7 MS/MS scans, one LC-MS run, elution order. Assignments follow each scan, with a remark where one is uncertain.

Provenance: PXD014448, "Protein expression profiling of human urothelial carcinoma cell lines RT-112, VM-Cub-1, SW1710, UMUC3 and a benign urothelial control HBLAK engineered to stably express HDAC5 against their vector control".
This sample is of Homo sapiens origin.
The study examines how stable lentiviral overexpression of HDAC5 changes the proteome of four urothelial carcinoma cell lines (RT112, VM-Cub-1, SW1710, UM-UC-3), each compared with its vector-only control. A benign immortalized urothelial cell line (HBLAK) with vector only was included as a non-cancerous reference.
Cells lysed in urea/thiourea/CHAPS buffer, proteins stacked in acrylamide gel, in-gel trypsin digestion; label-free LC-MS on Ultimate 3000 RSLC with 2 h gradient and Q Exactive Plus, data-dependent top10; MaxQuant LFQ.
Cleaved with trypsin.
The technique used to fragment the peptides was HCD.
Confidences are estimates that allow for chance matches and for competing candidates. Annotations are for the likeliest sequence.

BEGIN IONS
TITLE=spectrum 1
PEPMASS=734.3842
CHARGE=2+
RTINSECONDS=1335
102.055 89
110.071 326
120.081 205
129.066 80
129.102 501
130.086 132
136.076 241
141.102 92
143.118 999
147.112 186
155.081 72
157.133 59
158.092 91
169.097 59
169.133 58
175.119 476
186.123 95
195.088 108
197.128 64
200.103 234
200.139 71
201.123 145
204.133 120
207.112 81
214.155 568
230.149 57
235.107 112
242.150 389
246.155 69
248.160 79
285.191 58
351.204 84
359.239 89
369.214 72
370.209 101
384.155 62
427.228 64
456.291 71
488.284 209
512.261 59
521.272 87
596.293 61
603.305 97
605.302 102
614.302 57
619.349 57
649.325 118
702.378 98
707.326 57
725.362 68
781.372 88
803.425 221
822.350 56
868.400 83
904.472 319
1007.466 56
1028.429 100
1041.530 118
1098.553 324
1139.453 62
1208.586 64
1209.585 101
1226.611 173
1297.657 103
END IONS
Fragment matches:
- 175.119: y1
- 246.155: y2
- 359.239: y3
- 488.284: y4
- 603.305: y5
- 702.378: y6
- 803.425: y7
- 904.472: y8
- 1041.530: y9
- 521.272: y9^2
- 1098.553: y10
- 1226.611: y11
- 1297.657: y12
- 649.325: y12^2
- 242.150: b2
- 370.209: b3
- 427.228: b4
- 158.092: y1-NH3
- 512.261: y9-H2O^2
- 1209.585: y11-NH3
- 605.302: y11-NH3^2
- 143.118: a1
- 214.155: a2
- 195.088: internal GH
- 200.103: internal AQ
- 201.123: internal TV
- 102.055: immonium E
- 110.071: immonium H
Putative peptide: (cam)-LAQGHTTVDELAR [strong]
PTMs: carbamidomethylation on the N-terminus | Calculated mass: 1466.7478 Da | Mass error: +4.1 ppm | Protein match: Plectin (PLEC, Q15149) | Organism: Homo sapiens | Order not shown by the fragments: none

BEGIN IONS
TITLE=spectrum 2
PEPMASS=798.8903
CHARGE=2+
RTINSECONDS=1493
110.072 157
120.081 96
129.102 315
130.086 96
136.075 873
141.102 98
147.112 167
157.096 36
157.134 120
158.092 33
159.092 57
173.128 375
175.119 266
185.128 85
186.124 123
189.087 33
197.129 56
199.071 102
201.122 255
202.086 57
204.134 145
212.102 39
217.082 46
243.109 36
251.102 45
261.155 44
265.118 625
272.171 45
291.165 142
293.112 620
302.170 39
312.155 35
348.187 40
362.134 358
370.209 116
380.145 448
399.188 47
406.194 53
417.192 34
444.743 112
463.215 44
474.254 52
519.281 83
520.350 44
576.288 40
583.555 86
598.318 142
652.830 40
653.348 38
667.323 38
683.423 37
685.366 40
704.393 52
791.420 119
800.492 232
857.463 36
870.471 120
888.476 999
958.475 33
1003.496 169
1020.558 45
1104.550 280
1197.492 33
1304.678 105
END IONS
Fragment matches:
- 147.112: y1
- 204.134: y2
- 291.165: y3
- 406.194: y4
- 519.281: y5
- 704.393: y6
- 791.420: y7
- 888.476: y8
- 444.743: y8^2
- 1003.496: y9
- 1104.550: y10
- 1304.678: y12
- 652.830: y12^2
- 293.112: b2
- 380.145: b3
- 129.102: y1-H2O
- 130.086: y1-NH3
- 186.124: y2-H2O
- 870.471: y8-H2O
- 362.134: b3-H2O
- 265.118: a2
- 173.128: internal SL-CO
- 189.087: internal ES-CO
- 199.071: internal ES-H2O
- 201.122: internal SL
- 217.082: internal ES
- 302.170: internal SLT
- 370.209: internal PSK(cam)
- 598.318: internal PSK(cam)LD
- 136.075: immonium Y
Putative peptide: YESLTDPSK(cam)LDSGK [moderate]; else YESLTDPSKLD(cam)SGK [very weak]
The fragments leave the site open.

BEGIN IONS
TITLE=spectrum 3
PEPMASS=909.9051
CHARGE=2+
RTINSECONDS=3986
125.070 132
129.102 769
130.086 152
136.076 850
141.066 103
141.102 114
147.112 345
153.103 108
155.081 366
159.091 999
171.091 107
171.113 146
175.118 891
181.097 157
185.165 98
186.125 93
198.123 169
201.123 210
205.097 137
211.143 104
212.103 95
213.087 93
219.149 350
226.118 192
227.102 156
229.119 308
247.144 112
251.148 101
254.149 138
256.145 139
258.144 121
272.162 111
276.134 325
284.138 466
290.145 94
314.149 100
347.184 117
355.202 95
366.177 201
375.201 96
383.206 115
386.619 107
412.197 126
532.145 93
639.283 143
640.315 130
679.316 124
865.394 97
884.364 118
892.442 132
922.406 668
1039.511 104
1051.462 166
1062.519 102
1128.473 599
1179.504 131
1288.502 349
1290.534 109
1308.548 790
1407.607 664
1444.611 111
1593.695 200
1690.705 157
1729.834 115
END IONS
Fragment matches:
- 175.118: y1
- 290.145: y2
- 639.283: y4
- 922.406: y7
- 1179.504: y9
- 1308.548: y10
- 1407.607: y11
- 1593.695: y12
- 226.118: b2
- 412.197: b3
- 640.315: b5
- 1290.534: y10-H2O
- 198.123: a2
- 155.081: internal GP
- 201.123: internal VE-CO
- 227.102: internal PE
- 229.119: internal VE
- 256.145: internal PW-CO
- 284.138: internal PW
- 383.206: internal PWV
- 136.076: immonium Y
- 159.091: immonium W
Putative peptide: (cam)-APWVEQEGPEYWDR [moderate]

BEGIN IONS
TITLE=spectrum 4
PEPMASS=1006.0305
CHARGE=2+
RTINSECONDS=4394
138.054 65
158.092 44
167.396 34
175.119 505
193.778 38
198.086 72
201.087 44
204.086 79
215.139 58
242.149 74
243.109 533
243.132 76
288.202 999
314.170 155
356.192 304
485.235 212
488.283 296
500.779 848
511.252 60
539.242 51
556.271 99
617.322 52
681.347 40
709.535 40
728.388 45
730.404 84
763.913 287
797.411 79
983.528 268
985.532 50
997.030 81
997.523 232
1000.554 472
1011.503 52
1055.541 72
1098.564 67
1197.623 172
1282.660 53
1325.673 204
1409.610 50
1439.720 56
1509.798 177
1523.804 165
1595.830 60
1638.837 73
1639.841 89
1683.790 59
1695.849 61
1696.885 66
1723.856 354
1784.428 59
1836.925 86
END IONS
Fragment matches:
- 175.119: y1
- 288.202: y2
- 488.283: y4
- 617.322: y5
- 730.404: y6
- 1000.554: y9
- 500.779: y9^2
- 728.388: y13^2
- 763.913: y14^2
- 243.109: b2
- 356.192: b3
- 485.235: b4
- 556.271: b5
- 797.411: b7
- 1011.503: b9
- 1723.856: b16
- 1836.925: b17
- 158.092: y1-NH3
- 983.528: y9-NH3
- 1098.564: y10-NH3
- 1197.623: y11-NH3
- 1325.673: y12-NH3
- 1509.798: y14-NH3
- 1638.837: y15-NH3
- 539.242: b5-NH3
- 997.030: precursor-H2O^2
- 997.523: precursor-NH3^2
- 201.087: internal EA
- 215.139: internal LE-CO
- 242.149: internal QL
- 243.132: internal LE
- 314.170: internal LEA
- 1639.841: y15-NH3 iso1
Putative peptide: (cam)-GQLEALQVDGGRLEAELR [moderate]

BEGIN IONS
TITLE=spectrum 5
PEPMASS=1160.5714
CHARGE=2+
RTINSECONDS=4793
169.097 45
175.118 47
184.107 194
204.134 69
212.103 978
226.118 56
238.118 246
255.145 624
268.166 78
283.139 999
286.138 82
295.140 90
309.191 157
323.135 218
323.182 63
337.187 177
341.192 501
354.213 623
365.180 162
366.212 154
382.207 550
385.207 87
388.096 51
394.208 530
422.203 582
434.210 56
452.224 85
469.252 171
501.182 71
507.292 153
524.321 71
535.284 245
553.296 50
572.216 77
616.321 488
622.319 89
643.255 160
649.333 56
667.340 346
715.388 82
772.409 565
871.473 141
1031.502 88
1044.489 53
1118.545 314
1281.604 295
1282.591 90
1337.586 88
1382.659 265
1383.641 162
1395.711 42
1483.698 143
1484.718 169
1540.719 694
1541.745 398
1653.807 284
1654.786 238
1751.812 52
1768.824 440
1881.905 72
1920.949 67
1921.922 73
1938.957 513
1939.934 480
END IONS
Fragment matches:
- 204.134: y2
- 341.192: y3
- 469.252: y4
- 616.321: y5
- 715.388: y6
- 772.409: y7
- 871.473: y8
- 1031.502: y9
- 1118.545: y10
- 1281.604: y11
- 1382.659: y12
- 1483.698: y13
- 1540.719: y14
- 1653.807: y15
- 1768.824: y16
- 1881.905: y17
- 1938.957: y18
- 212.103: b2
- 283.139: b3
- 382.207: b4
- 667.340: b7
- 323.182: y3-H2O
- 452.224: y4-NH3
- 1751.812: y16-NH3
- 1920.949: y18-H2O
- 1921.922: y18-NH3
- 649.333: b7-H2O
- 184.107: a2
- 255.145: a3
- 354.213: a4
- 169.097: internal PA
- 268.166: internal PAV
- 286.138: internal GID
- 385.207: internal VGID
- 553.296: internal PAVGID
Putative peptide: (cam)-GPAVGIDLGTTYSC(cam)VGVFQHGK [weak]

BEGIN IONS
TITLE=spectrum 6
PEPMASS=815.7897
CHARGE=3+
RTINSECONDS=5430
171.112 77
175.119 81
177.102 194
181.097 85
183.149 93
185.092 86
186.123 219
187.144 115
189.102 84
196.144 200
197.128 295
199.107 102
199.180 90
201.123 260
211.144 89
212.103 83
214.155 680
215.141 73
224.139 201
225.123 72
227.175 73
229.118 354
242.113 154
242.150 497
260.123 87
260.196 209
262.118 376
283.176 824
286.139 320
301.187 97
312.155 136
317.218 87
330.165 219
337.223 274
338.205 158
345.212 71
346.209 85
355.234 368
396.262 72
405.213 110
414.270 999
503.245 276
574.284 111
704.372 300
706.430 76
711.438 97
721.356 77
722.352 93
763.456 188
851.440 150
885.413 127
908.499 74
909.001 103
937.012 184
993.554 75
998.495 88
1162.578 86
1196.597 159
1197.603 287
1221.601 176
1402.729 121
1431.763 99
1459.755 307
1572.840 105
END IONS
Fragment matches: no assignments
Putative peptide: none found

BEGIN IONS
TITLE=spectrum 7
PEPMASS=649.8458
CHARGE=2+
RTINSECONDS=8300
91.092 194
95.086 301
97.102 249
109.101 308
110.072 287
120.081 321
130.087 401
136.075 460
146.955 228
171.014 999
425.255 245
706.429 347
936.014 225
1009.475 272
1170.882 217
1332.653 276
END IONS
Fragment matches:
- 706.429: y6
- 120.081: immonium F
Putative peptide: AC(cam)RGFLIASFR selected as M+1 [weak]